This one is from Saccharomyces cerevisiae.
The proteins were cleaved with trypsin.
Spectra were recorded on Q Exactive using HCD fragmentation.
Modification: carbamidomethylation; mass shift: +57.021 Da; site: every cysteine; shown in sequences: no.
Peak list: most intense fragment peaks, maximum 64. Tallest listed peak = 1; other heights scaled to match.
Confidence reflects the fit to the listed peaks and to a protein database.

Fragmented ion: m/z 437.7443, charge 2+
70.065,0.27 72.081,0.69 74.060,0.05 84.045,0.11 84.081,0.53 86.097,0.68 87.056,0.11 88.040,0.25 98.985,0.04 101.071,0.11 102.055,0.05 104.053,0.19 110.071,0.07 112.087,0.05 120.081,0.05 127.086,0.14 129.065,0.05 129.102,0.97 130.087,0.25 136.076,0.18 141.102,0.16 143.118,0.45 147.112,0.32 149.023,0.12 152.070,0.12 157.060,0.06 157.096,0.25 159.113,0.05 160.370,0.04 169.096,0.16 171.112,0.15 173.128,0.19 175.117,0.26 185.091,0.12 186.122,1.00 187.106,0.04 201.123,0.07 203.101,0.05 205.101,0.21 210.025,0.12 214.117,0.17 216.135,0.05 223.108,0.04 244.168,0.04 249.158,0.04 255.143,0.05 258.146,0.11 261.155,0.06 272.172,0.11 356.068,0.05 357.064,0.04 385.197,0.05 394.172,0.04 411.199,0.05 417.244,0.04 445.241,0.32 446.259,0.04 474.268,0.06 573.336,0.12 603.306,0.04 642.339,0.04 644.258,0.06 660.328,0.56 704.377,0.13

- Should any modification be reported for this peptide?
  None.

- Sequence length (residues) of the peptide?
  Residues: 9.

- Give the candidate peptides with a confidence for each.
  * GLMKPSGGK (confidence 99%)

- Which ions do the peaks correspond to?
  - y1, 147.112
- y3, 261.155
- y5, 445.241
- y6, 573.336
- y7, 704.377
- b2, 171.112
- y1-H2O, 129.102
- y1-NH3, 130.087
- y2-H2O, 186.122
- y2-NH3, 187.106
- y5-H2O 2+, 214.117
- a2, 143.118
- immonium P, 70.065
- immonium K-NH3, 84.081
- immonium L/I, 86.097
- immonium M, 104.053

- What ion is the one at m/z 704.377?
  The signal at m/z 704.377 corresponds to y7, namely the last 7 residues (MKPSGGK), charge 1+.

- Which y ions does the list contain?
  y1, y3, y5, y6 and y7.

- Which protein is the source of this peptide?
  T-complex protein 1 subunit theta (CCT8, P47079), residues 410 to 418.

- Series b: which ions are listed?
  b2.